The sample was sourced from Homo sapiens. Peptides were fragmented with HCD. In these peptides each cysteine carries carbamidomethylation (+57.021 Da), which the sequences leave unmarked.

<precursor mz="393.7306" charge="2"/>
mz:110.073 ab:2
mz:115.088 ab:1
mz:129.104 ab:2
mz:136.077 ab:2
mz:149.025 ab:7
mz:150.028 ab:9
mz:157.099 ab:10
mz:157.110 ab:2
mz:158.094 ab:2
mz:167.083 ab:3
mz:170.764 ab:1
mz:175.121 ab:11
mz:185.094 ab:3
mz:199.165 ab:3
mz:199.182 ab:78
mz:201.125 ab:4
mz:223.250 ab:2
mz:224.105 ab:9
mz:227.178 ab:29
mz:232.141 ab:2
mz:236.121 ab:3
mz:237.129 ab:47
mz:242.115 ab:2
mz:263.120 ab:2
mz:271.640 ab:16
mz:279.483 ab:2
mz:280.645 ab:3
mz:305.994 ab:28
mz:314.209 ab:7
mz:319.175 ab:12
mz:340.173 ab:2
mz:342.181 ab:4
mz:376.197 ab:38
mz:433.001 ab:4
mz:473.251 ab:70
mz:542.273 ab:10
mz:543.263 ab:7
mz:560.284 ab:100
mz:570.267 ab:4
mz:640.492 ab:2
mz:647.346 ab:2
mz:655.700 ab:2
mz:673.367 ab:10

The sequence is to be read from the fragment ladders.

A precursor at m/z 393.7306 with charge 2+ means a neutral mass of 785.447 Da.

y series, read from the C-terminus, starting from water plus a proton (19.018):
y1 175.121: +156.103 = R
y2 232.141: +57.020 = G
y3 319.175: +87.034 = S
y4 376.197: +57.022 = G
y5 473.251: +97.054 = P
y6 560.284: +87.033 = S
y7 673.367: +113.083 = L/I
MH+ - last y ion: 113.09 = L/I

For the b series, read from the N-terminus and start from a proton (1.007):
b2 227.178: +226.171 = possibly L/I + L/I
b3 314.209: +87.031 = S

Match: LLSPGSGR, calculated mass 785.440 Da. Note that the steps do not separate L from I.

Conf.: 99%
Fragment annotation: 157.099 SP-CO internal | 157.110 y1-H2O | 158.094 y1-NH3 | 167.083 SP-H2O internal | 175.121 y1 | 185.094 SP internal | 199.182 a2 | 201.125 LS internal | 224.105 SPG-H2O internal | 227.178 b2 | 232.141 y2 | 237.129 y5^2 | 242.115 SPG internal | 271.640 y6-H2O^2 | 280.645 y6^2 | 314.209 b3 | 319.175 y3 | 376.197 y4 | 473.251 y5 | 542.273 y6-H2O | 560.284 y6 | 673.367 y7